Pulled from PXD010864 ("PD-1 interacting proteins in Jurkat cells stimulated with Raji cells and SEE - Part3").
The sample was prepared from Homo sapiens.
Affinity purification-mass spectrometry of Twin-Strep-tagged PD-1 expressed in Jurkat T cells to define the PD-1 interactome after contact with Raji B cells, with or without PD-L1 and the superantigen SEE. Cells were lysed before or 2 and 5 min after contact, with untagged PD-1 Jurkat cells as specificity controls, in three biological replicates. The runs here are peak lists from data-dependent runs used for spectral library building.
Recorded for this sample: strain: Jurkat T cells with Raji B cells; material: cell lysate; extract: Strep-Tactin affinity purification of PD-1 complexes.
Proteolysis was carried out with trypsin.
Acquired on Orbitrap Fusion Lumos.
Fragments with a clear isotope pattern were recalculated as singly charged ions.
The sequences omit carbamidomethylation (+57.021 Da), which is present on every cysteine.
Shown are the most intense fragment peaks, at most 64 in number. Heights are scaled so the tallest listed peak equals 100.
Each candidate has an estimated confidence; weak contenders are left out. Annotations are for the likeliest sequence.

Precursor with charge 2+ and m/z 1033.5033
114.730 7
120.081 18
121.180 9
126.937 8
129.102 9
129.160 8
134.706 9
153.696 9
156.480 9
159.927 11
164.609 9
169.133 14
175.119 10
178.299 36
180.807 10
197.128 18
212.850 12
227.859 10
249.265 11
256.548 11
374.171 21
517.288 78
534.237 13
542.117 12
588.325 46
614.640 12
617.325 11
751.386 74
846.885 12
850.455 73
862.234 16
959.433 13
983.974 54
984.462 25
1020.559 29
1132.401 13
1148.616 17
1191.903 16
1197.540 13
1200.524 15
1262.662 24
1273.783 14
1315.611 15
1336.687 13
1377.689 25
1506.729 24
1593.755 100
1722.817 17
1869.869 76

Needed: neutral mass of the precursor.
M = (m/z − 1.00728) × 2 = 2064.992 Da.

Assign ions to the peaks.
y1 (175.119), y4 (517.288), y5 (588.325), y6 (751.386), y7 (850.455), y9 (1020.559), y10 (1148.616), y11 (1262.662), y12 (1377.689), y13 (1506.729), y14 (1593.755), y15 (1722.817), y16 (1869.869), y17 2+ (983.974), b2 (197.128), b12 (1315.611), a2 (169.133), internal-PFE (374.171), immonium F (120.081)

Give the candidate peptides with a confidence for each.
VPFESEDNQGIVYAWVGR
Reliability: near certain, 99%

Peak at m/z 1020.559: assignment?
m/z 1020.559 is y9: the last 9 residues (GIVYAWVGR), charge 1+.

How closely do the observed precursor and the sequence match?
Against the calculated m/z of 1033.5025, the error is +0.7 ppm.